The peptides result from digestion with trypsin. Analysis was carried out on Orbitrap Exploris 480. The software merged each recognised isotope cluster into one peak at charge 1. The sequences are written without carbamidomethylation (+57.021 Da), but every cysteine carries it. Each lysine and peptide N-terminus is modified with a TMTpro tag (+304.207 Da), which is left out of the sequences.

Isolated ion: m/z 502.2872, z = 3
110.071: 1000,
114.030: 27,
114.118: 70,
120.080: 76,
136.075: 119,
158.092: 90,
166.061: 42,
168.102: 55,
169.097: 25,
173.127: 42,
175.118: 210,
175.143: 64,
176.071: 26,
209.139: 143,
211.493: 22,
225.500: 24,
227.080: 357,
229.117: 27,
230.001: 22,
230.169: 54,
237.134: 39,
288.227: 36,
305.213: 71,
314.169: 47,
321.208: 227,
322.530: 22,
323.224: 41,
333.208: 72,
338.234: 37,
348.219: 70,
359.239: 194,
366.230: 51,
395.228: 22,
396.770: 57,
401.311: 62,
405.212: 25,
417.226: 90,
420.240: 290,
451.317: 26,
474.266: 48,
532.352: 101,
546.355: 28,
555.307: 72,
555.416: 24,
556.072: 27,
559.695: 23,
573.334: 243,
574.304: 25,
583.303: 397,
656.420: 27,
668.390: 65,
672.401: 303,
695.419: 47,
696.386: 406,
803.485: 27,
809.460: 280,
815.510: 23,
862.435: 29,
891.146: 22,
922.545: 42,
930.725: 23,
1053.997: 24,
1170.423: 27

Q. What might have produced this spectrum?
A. DYIHVVDLAR (0.99)

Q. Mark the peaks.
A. 110.071 imm. H; 136.075 imm. Y; 158.092 y1-NH3; 175.118 y1; 209.139 internal HV-CO; 229.117 internal DL; 237.134 internal HV; 305.213 intact tag; 314.169 internal VVD; 359.239 y3; 417.226 b4²⁺; 420.240 b1; 474.266 y4; 555.307 a2; 573.334 y5; 583.303 b2; 668.390 a3; 672.401 y6; 696.386 b3; 809.460 y7; 922.545 y8

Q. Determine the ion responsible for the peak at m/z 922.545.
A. m/z 922.545: y8, the last 8 residues (IHVVDLAR), charge 1+.

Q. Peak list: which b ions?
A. b1, b2, b3 and b4.

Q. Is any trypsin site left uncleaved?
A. Zero.